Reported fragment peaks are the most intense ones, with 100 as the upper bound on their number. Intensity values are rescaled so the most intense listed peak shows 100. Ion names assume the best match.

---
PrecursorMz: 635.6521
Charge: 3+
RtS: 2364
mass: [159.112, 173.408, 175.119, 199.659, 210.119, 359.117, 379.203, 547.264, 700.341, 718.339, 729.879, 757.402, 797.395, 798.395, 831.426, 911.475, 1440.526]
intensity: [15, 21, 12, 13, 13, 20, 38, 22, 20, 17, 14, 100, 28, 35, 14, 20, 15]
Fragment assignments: 159.112 -> a2 | 175.119 -> y1 | 379.203 -> y6++ | 547.264 -> y4 | 700.341 -> b7-H2O | 718.339 -> b7 | 757.402 -> y6 | 831.426 -> b8
First choice: SVAM(+15.99)ELALTSEPIWADR [90%]
Mods: oxidation on M4
Mass error: -0.3 ppm
Backbone bonds with an ion: 5 of 16
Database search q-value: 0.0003
From protein: Carnitinyl-CoA dehydratase (caiD, A0A0D8FTJ5)
Protein positions: 155-171
Order taken from the database: S1-A7, T9-E11, P12-I13, W14-D16

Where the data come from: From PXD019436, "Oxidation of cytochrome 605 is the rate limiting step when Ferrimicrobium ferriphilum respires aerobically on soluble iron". Organism(s): Ferrimicrobium acidiphilum DSM 19497. The sample: strain: DSM 19497; material: cells. Proteolysis was carried out with trypsin. Peptides were fragmented with HCD and the spectra were recorded on Orbitrap Fusion.